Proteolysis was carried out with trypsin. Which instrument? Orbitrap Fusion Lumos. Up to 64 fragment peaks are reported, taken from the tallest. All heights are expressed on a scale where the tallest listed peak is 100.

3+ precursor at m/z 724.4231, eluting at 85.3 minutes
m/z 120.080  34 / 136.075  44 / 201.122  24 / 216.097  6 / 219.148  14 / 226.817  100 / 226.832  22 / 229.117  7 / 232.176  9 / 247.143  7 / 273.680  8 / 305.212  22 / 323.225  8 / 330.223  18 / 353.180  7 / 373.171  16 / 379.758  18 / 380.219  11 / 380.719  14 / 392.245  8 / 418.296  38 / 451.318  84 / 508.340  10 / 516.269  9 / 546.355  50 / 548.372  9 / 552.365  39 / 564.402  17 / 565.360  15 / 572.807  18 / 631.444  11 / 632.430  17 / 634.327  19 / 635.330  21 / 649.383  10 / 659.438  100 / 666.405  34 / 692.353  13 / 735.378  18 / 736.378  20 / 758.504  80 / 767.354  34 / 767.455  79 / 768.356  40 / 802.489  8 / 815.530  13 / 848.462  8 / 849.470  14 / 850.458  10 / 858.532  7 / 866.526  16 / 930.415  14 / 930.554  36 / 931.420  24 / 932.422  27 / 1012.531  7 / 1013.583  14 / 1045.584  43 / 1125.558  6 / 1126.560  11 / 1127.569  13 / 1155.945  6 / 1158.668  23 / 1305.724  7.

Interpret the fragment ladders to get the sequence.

The precursor, m/z 724.4231 with charge state 3+, has neutral mass 2170.247 Da.

y series from the C-terminal end, starting value H2O + H+ (19.018):
y1 451.318: +432.300 = K(+304.21)
y2 552.365: +101.047 = T
y3 666.405: +114.040 = N
y4 767.455: +101.050 = T
y5 866.526: +99.071 = V
y6 1013.583: +147.057 = F
Final y -> MH+: 1157.67 = a gap, left open

The b ladder begins at 1.007 (a proton) and is read from the N-terminus:
b1 418.296: +417.289 = L/I with the terminal +304.21
b2 546.355: +128.059 = Q
b3 659.438: +113.083 = L/I
b4 758.504: +99.066 = V
b5 815.530: +57.026 = G
b6 930.554: +115.024 = D
b7 1045.584: +115.030 = D
b8 1158.668: +113.084 = L/I
b9 1305.724: +147.056 = F

Spectrum assigned to [TMTpro]-IQLVGDDLFVTNTK[TMTpro] (calc. 2170.249 Da). Caveat: nothing in these steps tells L from I.

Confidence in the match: 99%
Peak identities:
| m/z | ion |
|---|---|
| 120.080 | F immonium |
| 201.122 | internal VT |
| 216.097 | internal TN |
| 219.148 | internal FV-CO |
| 229.117 | internal DL |
| 247.143 | internal FV |
| 305.212 | whole tag |
| 418.296 | b1 |
| 451.318 | y1 |
| 546.355 | b2 |
| 552.365 | y2 |
| 631.444 | a3 |
| 649.383 | y3-NH3 |
| 659.438 | b3 |
| 666.405 | y3 |
| 758.504 | b4 |
| 767.455 | y4 |
| 815.530 | b5 |
| 866.526 | y5 |
| 930.554 | b6 |
| 1013.583 | y6 |
| 1045.584 | b7 |
| 1158.668 | b8 |
| 1305.724 | b9 |
Probable co-eluting peptide: [TMTpro]-SMEDYINYITPQFSR (3+, m/z 723.36): y5 634.327, y6 735.378, b4 767.354, y7 848.462, b5 930.415, y9 1125.558